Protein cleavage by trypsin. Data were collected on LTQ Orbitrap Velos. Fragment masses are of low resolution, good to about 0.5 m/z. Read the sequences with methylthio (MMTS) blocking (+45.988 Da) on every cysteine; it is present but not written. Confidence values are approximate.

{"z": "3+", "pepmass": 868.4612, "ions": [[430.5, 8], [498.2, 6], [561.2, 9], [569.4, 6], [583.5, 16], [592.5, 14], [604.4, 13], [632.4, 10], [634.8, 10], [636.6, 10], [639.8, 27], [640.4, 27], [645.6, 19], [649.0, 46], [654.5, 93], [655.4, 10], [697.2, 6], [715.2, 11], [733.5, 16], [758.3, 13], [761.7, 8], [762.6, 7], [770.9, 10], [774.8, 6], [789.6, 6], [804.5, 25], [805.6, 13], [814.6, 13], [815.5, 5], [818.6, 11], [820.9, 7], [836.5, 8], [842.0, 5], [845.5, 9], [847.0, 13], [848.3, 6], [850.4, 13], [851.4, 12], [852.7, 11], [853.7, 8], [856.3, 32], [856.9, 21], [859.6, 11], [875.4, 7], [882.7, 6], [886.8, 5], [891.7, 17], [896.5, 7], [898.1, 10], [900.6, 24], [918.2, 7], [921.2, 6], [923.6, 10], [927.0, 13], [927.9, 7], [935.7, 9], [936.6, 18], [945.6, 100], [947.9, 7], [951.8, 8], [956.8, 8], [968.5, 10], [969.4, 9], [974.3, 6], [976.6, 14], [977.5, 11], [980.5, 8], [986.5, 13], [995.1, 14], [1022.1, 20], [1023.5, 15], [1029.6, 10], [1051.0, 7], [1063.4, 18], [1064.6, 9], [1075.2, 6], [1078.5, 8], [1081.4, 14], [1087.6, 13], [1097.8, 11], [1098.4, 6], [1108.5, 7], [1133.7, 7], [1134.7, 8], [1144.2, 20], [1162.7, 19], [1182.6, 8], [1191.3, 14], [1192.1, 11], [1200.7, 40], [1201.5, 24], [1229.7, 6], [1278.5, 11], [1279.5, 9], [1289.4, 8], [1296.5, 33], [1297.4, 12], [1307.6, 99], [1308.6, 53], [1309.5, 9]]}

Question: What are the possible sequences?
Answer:
#1 TNHEYLPILGSAPFSTAATAMLLGK (prob. 0.90)

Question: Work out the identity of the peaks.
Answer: 1307.6 is y13 | 654.5 is y13²⁺ | 1308.6 is y13 isotope | 649.0 is b12²⁺ | 1200.7 is b23²⁺ | 1296.5 is b12 | 856.3 is b16-H2O²⁺ or b16-NH3²⁺ | 804.5 is y8 | 900.6 is b17²⁺ | 1144.2 is b22²⁺ | 1022.1 is b20²⁺ | 1063.4 is y11 | 733.5 is y15²⁺ or y7 | 1081.4 is b9 | 976.6 is y10 | 758.3 is b6 | 805.6 is y8 isotope | 986.5 is b19²⁺ | 1087.6 is b21²⁺ | 814.6 is b15²⁺ | 1297.4 is b12 isotope | 715.2 is y7-H2O | 977.5 is y10 isotope | 818.6 is y17²⁺ | 923.6 is y19²⁺ | 770.9 is b14²⁺ | 968.5 is b8 | 632.4 is y6 | 1064.6 is y11 isotope | 561.2 is y5 | 875.4 is y9 | 697.2 is b13²⁺

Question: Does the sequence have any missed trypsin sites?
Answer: Count: 0.

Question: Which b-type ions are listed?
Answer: b6, b8, b9, b12, b13, b14, b15, b17, b19, b20, b21, b22 and b23.